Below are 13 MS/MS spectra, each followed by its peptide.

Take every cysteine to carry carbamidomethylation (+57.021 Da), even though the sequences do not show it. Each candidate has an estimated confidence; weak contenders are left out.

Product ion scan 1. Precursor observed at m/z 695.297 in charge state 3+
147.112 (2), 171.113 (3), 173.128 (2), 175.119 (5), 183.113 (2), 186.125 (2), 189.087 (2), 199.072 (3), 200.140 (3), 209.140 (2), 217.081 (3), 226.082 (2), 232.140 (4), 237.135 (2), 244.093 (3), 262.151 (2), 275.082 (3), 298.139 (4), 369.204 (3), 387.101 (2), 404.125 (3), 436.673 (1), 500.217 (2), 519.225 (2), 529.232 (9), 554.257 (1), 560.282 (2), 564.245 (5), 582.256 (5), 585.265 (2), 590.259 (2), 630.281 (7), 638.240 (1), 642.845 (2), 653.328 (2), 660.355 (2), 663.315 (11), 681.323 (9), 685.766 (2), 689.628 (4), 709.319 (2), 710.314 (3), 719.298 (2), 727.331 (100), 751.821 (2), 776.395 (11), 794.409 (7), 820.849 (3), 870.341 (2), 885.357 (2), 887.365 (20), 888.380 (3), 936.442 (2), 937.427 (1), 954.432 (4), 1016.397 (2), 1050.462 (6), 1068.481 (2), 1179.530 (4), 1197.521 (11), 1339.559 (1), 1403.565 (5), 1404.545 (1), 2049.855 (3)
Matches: {"ESVEHVLCNECPTCHGR": "99%"}
Monoisotopic mass: 2082.8670 Da; Backbone bonds with an ion: 13 of 16; Order not fixed by the main ion series: E1-S2, V3-H5
Labelled peaks: 175.119 y1; 189.087 a2; 199.072 b2-18; 209.140 HV-28 internal; 217.081 b2; 226.082 NE-18 internal; 232.140 y2; 237.135 HV internal; 244.093 NE internal; 275.082 CN internal; 298.139 b3-18; 369.204 y3; 404.125 CNE internal; 529.232 y4; 554.257 a5; 564.245 b5-18; 582.256 b5; 590.259 b10-18^2+; 630.281 y5; 653.328 a6; 663.315 b6-18; 681.323 b6; 689.628 prec-17^3+; 709.319 y6-18; 710.314 y6-17; 719.298 b12-17^2+; 727.331 y6; 751.821 y12^2+; 776.395 b7-18; 794.409 b7; 870.341 y7-17; 887.365 y7; 936.442 b8-18; 954.432 b8; 1016.397 y8; 1050.462 b9-18; 1068.481 b9; 1179.530 b10-18; 1197.521 b10; 1339.559 b11-18; 1403.565 y11

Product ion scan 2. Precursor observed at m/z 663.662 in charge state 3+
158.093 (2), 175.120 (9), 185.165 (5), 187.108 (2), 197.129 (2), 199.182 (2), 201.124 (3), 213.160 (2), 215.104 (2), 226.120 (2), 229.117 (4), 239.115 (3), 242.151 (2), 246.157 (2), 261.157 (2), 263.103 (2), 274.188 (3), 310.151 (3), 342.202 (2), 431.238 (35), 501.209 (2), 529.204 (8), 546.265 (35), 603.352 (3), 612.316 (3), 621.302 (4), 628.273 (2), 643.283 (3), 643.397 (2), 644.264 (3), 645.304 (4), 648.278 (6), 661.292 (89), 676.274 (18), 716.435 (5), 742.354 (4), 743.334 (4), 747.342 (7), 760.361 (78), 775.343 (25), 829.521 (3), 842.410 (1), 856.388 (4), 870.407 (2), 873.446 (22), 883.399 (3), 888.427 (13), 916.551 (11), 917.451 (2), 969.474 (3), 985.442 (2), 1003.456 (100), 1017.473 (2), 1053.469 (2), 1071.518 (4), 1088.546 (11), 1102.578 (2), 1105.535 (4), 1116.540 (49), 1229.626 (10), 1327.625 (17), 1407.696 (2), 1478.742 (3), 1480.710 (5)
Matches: {"FDEHFVLDILVDDGQAR": "99%"}
Monoisotopic mass: 1987.9640 Da; Backbone bonds with an ion: 13 of 16; Order not fixed by the main ion series: F1-D2, E3-H4, G14-Q15
Labelled peaks: 158.093 y1-17; 175.120 y1; 185.165 VL-28 internal; 187.108 VD-28 internal; 201.124 LD-28 internal; 213.160 VL internal; 215.104 VD internal; 229.117 LD internal; 246.157 y2; 263.103 b2; 342.202 LDI internal; 431.238 y4; 501.209 a4; 529.204 b4; 546.265 y5; 643.283 y6-18; 644.264 y6-17; 648.278 a5; 661.292 y6; 676.274 b5; 742.354 y7-18; 743.334 y7-17; 760.361 y7; 775.343 b6; 873.446 y8; 888.427 b7; 985.442 b8-18; 1003.456 b8; 1088.546 a9; 1116.540 b9; 1229.626 b10

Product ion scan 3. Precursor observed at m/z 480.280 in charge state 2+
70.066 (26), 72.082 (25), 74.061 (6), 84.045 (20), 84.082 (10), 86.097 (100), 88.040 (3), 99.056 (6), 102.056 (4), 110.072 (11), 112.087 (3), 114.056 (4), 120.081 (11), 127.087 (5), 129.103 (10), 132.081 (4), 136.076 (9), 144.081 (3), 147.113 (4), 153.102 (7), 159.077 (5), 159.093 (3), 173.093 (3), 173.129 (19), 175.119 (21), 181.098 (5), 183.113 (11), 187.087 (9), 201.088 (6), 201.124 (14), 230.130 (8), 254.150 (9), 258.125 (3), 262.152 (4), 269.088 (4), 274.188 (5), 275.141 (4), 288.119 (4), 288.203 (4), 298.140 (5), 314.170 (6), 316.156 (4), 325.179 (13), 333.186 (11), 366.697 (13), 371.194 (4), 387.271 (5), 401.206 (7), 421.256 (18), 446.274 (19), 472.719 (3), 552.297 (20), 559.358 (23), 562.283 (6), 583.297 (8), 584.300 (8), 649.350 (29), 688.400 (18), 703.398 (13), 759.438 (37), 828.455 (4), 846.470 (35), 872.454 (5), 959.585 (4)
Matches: {"LSAELLASR": "99%"}
Monoisotopic mass: 958.5447 Da; Backbone bonds with an ion: 8 of 8; Order not fixed by the main ion series: none
Labelled peaks: 84.045 immonium E-18; 86.097 immonium L/I; 102.056 immonium E; 112.087 immonium R-17; 159.077 SA internal; 173.093 AE-28 internal; 173.129 a2; 175.119 y1; 183.113 b2-18; 201.088 AE internal; 201.124 b2; 254.150 b3-18; 262.152 y2; 288.119 SAE internal; 314.170 AEL internal; 333.186 y3; 401.206 b4; 446.274 y4; 559.358 y5; 688.400 y6; 759.438 y7; 828.455 y8-18; 846.470 y8

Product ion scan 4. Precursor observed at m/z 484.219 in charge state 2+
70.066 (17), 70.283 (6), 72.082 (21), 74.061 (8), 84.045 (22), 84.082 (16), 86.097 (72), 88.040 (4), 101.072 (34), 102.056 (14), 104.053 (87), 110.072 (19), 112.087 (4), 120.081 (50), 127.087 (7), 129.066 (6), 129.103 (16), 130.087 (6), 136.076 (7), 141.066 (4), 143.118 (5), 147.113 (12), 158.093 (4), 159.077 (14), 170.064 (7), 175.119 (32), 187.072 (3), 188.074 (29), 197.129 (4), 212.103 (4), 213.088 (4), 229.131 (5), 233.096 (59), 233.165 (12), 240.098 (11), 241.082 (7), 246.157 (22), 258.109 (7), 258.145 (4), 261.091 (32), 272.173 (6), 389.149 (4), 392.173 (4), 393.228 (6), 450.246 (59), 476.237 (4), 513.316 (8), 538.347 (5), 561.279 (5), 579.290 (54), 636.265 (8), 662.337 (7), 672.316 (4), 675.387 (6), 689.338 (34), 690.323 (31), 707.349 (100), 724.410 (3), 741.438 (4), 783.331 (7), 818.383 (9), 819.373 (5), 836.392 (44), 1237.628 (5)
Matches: {"MEQEGFAR": "99%"}
Monoisotopic mass: 966.4229 Da; Backbone bonds with an ion: 7 of 7; Order not fixed by the main ion series: none
Labelled peaks: 84.045 immonium E-18; 101.072 immonium Q; 102.056 immonium E; 104.053 immonium M; 112.087 immonium R-17; 120.081 immonium F; 158.093 y1-17; 159.077 EG-28 internal; 175.119 y1; 187.072 EG internal; 229.131 y2-17; 233.096 a2; 240.098 EQ-18 internal; 246.157 y2; 258.109 EQ internal; 261.091 b2; 389.149 b3; 393.228 y3; 450.246 y4; 561.279 y5-18; 579.290 y5; 689.338 y6-18; 690.323 y6-17; 707.349 y6; 818.383 y7-18; 819.373 y7-17; 836.392 y7

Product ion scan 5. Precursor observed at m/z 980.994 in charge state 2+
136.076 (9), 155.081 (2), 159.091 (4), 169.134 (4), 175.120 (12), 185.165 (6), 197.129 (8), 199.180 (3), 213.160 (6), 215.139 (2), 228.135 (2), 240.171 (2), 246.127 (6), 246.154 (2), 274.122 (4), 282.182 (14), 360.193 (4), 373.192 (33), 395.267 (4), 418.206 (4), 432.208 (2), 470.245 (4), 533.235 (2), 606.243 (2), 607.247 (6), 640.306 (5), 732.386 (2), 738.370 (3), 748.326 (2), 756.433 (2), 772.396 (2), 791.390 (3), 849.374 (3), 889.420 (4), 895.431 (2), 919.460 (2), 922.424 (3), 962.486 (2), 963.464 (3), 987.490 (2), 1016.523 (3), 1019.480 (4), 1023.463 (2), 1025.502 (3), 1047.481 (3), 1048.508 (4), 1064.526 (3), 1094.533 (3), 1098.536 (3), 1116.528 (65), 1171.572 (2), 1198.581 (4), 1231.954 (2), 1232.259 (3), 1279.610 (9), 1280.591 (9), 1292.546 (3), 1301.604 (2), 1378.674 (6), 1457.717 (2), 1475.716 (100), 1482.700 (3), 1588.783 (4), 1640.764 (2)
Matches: {"VLCLPVYPGLTSQDQDR": "99%"}
Monoisotopic mass: 1959.9724 Da; Backbone bonds with an ion: 12 of 16; Order not fixed by the main ion series: V1-L2, G9-L10, S12-Q13, Q15-D16
Labelled peaks: 136.076 immonium Y; 155.081 PG internal; 169.134 PV-28 internal; 175.120 y1; 185.165 a2; 197.129 PV internal; 213.160 b2; 215.139 LT internal; 246.127 LC-28 internal; 274.122 LC internal; 360.193 PVY internal; 373.192 b3; 418.206 y3; 470.245 CLPV internal; 533.235 y4; 640.306 y11^2+; 738.370 y13^2+; 748.326 y6; 849.374 y7; 1019.480 y9; 1098.536 y10-18; 1116.528 y10; 1279.610 y11; 1378.674 y12; 1457.717 y13-18; 1475.716 y13; 1588.783 y14

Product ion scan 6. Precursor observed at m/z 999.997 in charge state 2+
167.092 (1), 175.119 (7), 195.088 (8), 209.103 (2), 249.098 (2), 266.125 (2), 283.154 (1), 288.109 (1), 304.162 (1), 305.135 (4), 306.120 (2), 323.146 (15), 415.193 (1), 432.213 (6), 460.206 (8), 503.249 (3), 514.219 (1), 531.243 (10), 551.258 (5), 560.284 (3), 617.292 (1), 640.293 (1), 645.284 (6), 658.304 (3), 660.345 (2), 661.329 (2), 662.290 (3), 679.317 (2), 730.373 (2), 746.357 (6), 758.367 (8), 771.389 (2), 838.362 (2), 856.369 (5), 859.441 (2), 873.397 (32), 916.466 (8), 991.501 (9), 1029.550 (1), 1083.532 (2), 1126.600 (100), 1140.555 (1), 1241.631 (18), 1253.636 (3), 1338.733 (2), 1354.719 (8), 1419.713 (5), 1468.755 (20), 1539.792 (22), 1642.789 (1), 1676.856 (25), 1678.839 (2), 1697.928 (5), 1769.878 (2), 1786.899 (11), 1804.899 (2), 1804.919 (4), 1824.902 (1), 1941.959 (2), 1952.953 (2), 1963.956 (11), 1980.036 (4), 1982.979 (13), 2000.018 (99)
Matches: {"GHQHANLDPLGLWQQER": "99%"}
Monoisotopic mass: 1997.9820 Da; Backbone bonds with an ion: 15 of 16; Order not fixed by the main ion series: none
Labelled peaks: 167.092 a2; 175.119 y1; 195.088 b2; 209.103 HA internal; 266.125 HQ internal; 304.162 y2; 305.135 b3-18; 306.120 b3-17; 323.146 b3; 415.193 y3-17; 432.213 a4; 460.206 b4; 503.249 a5; 514.219 b5-17; 531.243 b5; 560.284 y4; 617.292 a6; 645.284 b6; 730.373 a7; 746.357 y5; 758.367 b7; 856.369 b8-17; 859.441 y6; 873.397 b8; 916.466 y7; 1029.550 y8; 1083.532 b10; 1126.600 y9; 1140.555 b11; 1241.631 y10; 1253.636 b12; 1354.719 y11; 1468.755 y12; 1539.792 y13; 1676.856 y14; 1786.899 y15-18; 1804.919 y15; 1941.959 y16

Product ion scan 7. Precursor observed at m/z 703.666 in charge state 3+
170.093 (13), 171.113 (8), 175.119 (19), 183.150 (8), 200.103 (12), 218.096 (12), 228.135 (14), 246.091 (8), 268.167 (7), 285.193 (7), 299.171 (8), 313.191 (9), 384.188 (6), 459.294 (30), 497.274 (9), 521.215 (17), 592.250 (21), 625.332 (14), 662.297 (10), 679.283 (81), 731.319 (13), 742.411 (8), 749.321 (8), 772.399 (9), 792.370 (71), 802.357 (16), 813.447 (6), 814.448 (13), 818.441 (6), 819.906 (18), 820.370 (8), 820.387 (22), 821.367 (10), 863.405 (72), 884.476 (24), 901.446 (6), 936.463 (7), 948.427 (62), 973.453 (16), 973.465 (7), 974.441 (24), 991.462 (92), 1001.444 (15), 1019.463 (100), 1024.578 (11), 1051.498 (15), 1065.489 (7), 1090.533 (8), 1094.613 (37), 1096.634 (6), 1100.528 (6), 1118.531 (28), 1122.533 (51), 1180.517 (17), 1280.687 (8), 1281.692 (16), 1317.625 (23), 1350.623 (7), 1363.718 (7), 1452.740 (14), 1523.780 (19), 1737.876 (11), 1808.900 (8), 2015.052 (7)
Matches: {"LPSCGFSAQAVQALSACGER": "99%"}
Monoisotopic mass: 2107.9779 Da; Backbone bonds with an ion: 11 of 19; Order not fixed by the main ion series: L1-F6, S7-A8, C17-E19
Labelled peaks: 171.113 AV internal; 175.119 y1; 183.150 a2; 200.103 AQ internal; 228.135 VQ internal; 299.171 QAV internal; 521.215 y4; 592.250 y5; 662.297 b6; 679.283 y6; 731.319 b7-18; 792.370 y7; 802.357 b8-18; 820.370 b8; 863.405 y8; 948.427 b9; 973.453 y9-18; 974.441 y9-17; 991.462 y9; 1001.444 b10-18; 1019.463 b10; 1090.533 y10; 1100.528 b11-18; 1118.531 b11; 1317.625 b13

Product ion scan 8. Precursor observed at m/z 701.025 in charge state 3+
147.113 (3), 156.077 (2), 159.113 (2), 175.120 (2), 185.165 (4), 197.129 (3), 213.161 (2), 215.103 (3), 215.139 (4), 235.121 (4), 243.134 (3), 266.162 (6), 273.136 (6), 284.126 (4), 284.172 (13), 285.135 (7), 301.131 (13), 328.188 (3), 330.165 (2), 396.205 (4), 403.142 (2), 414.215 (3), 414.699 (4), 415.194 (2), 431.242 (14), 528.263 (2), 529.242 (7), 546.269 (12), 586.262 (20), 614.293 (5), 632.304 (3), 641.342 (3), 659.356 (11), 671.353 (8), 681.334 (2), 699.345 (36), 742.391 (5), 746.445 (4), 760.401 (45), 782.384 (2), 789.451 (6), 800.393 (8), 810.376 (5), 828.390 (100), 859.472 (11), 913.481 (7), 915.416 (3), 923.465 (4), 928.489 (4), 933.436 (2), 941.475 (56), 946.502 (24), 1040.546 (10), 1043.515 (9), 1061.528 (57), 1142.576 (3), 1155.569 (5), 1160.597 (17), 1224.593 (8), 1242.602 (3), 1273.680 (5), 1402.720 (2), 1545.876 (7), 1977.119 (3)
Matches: {"HYLDGIELVDSVTLDFHK": "99%"}
Monoisotopic mass: 2100.0528 Da; Backbone bonds with an ion: 16 of 17; Order not fixed by the main ion series: H1-Y2
Labelled peaks: 147.113 y1; 185.165 LV-28 internal; 197.129 TL-18 internal; 213.161 LV internal; 215.103 VD internal; 215.139 TL internal; 243.134 IE internal; 266.162 y2-18; 273.136 a2; 284.172 y2; 285.135 FH internal; 301.131 b2; 328.188 LVD internal; 330.165 TLD internal; 396.205 b3-18; 414.215 b3; 414.699 b7^2+; 431.242 y3; 528.263 y4-18; 529.242 b4; 546.269 y4; 586.262 b5; 641.342 y5-18; 659.356 y5; 671.353 a6; 681.334 b6-18; 699.345 b6; 742.391 y6-18; 760.401 y6; 800.393 a7; 810.376 b7-18; 828.390 b7; 859.472 y7; 913.481 a8; 923.465 b8-18; 928.489 y8-18; 941.475 b8; 946.502 y8; 1040.546 b9; 1043.515 y9-18; 1061.528 y9; 1155.569 b10; 1160.597 y10; 1224.593 b11-18; 1242.602 b11; 1273.680 y11; 1402.720 y12

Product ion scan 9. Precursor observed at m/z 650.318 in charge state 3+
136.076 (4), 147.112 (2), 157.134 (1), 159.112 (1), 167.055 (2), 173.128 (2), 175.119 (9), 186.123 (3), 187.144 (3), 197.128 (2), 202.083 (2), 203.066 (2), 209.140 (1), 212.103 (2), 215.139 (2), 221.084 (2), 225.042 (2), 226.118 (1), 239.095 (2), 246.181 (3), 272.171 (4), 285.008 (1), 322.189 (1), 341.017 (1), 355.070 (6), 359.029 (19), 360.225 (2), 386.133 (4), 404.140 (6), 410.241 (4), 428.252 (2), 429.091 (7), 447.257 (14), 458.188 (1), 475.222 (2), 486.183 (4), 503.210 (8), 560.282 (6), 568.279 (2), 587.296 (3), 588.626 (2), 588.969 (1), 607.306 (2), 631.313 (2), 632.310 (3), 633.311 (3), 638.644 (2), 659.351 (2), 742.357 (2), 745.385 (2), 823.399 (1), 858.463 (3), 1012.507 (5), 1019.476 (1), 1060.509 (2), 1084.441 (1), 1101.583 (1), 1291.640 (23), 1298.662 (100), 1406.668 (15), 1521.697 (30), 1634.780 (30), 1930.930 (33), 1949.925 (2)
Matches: {"EGKLDDGVQTFPDRTDR": "90%"}
Monoisotopic mass: 1947.9286 Da; Backbone bonds with an ion: 7 of 16; Order not fixed by the main ion series: G2-K3, G7-V8, Q9-D16
Labelled peaks: 175.119 y1; 410.241 b4-18; 428.252 b4; 568.279 y9^2+; 607.306 y16^3+; 1291.640 y11; 1406.668 y12; 1521.697 y13; 1634.780 y14

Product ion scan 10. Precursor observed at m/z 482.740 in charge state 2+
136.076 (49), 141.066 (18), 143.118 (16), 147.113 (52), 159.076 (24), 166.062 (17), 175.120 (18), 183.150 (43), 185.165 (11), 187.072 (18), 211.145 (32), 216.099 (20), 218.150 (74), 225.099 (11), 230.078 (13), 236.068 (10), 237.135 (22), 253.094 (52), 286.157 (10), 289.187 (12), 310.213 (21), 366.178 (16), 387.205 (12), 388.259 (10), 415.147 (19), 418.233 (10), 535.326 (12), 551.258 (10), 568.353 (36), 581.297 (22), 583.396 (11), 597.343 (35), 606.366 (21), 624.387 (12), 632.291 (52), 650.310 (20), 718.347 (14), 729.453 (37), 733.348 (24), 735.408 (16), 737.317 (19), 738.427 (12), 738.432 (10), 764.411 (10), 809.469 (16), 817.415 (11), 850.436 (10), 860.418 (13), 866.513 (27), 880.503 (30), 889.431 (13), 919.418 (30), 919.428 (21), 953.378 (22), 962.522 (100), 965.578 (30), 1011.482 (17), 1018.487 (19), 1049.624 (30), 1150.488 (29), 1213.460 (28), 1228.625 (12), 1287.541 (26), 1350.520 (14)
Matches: {"NDEAFLQK": "90%"}
Monoisotopic mass: 963.4662 Da; Backbone bonds with an ion: 6 of 7; Order not fixed by the main ion series: L6-Q7
Labelled peaks: 147.113 y1; 230.078 b2; 388.259 y3; 535.326 y4; 606.366 y5; 735.408 y6; 850.436 y7

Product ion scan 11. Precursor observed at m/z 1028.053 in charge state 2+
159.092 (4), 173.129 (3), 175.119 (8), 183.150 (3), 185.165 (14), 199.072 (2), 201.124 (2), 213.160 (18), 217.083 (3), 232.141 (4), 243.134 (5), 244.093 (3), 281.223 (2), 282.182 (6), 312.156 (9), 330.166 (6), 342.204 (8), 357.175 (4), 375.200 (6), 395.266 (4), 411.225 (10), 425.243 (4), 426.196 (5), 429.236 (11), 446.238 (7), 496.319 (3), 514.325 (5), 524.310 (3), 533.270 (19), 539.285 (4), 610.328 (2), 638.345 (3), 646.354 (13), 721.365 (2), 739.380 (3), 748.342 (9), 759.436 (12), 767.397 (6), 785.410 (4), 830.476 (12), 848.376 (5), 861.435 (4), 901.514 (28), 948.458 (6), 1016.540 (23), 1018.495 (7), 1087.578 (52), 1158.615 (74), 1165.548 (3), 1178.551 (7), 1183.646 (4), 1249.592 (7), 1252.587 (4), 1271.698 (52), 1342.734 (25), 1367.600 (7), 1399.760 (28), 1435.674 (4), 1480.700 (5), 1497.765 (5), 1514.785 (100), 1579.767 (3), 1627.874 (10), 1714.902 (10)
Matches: {"VLESLNGALAADAALLSAAER": "99%"}
Monoisotopic mass: 2054.1008 Da; Backbone bonds with an ion: 17 of 20; Order not fixed by the main ion series: V1-L2, L5-N6, A19-E20
Labelled peaks: 173.129 SL-28 internal; 175.119 y1; 185.165 a2; 199.072 ES-18 internal; 201.124 SL internal; 213.160 b2; 217.083 ES internal; 243.134 LE internal; 312.156 LES-18 internal; 330.166 LES internal; 342.204 b3; 375.200 y3; 411.225 b4-18; 429.236 b4; 446.238 y4; 524.310 b5-18; 533.270 y5; 646.354 y6; 759.436 y7; 767.397 b8-17; 830.476 y8; 901.514 y9; 1016.540 y10; 1087.578 y11; 1158.615 y12; 1271.698 y13; 1342.734 y14; 1399.760 y15

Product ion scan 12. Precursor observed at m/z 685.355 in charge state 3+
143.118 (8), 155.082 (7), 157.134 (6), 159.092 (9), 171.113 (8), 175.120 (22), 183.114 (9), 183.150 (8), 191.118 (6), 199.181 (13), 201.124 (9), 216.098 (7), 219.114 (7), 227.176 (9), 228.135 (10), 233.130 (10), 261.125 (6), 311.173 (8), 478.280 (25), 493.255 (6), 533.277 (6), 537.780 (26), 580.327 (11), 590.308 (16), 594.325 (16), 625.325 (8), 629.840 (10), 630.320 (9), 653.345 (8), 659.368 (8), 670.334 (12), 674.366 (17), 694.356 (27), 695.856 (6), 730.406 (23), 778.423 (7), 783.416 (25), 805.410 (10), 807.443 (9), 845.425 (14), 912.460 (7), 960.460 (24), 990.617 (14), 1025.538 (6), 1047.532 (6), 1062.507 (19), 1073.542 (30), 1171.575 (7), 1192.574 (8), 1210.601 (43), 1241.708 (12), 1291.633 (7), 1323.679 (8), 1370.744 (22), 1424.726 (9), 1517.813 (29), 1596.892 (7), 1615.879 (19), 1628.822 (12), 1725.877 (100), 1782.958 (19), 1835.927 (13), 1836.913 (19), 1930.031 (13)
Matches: {"ISQPGFTLHLDDAGQWLR": "99%"}
Monoisotopic mass: 2053.0381 Da; Backbone bonds with an ion: 12 of 17; Order not fixed by the main ion series: I1-S2, G5-F6, G14-L17
Labelled peaks: 155.082 PG internal; 159.092 immonium W; 175.120 y1; 183.114 b2-18; 201.124 b2; 216.098 SQ internal; 311.173 b3-18; 630.320 b6; 653.345 y11-18^2+; 659.368 y5; 730.406 y6; 845.425 y7; 960.460 y8; 1073.542 y9; 1192.574 y10-18; 1210.601 y10; 1323.679 y11; 1424.726 y12; 1628.822 y14; 1725.877 y15; 1835.927 y16-18; 1836.913 y16-17

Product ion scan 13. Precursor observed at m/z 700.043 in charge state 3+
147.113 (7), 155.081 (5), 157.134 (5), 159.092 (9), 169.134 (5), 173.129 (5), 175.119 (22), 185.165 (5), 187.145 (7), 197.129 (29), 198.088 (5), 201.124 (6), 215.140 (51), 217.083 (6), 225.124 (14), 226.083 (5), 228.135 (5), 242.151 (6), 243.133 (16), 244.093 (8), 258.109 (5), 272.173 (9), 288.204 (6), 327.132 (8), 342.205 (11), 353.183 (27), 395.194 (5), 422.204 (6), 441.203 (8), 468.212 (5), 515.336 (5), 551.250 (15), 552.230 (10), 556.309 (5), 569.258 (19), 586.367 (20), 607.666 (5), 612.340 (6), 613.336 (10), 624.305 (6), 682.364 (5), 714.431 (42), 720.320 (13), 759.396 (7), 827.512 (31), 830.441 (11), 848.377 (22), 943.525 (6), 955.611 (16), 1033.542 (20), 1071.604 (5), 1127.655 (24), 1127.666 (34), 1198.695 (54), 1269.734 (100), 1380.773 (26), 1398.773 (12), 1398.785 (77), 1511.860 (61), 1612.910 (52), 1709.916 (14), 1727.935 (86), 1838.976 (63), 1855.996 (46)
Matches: {"ELQDTLEAAGDKLQANLLR": "99%"}
Monoisotopic mass: 2097.1066 Da; Backbone bonds with an ion: 15 of 18; Order not fixed by the main ion series: E1-L2, G10-D11, N16-L17
Labelled peaks: 175.119 y1; 215.140 a2; 217.083 DT internal; 225.124 b2-18; 228.135 NL internal; 242.151 LQ internal; 243.133 b2; 244.093 QD internal; 288.204 y2; 353.183 b3-18; 468.212 b4-18; 515.336 y4; 569.258 b5-18; 586.367 y5; 714.431 y6; 827.512 y7; 955.611 y8; 1127.655 y10; 1198.695 y11; 1269.734 y12; 1380.773 y13-18; 1398.773 y13; 1511.860 y14; 1612.910 y15; 1709.916 y16-18; 1727.935 y16; 1838.976 y17-17; 1855.996 y17

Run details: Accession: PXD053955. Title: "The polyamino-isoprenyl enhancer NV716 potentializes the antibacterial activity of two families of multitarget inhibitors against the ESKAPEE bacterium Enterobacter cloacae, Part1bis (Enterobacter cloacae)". The biological source of the sample is Enterobacter cloacae. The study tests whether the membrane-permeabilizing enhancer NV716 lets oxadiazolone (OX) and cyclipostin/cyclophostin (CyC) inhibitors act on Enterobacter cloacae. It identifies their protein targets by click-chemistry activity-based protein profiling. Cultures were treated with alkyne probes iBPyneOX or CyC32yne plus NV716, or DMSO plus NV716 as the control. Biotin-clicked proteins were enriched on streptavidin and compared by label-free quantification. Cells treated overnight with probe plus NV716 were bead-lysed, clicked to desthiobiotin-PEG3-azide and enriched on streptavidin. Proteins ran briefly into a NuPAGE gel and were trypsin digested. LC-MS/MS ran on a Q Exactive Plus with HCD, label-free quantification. Protease for the digest: trypsin. Spectrometer: Q Exactive Plus. The peak lists were processed by MaxQuant, which moves fragments of known charge to their 1+ m/z.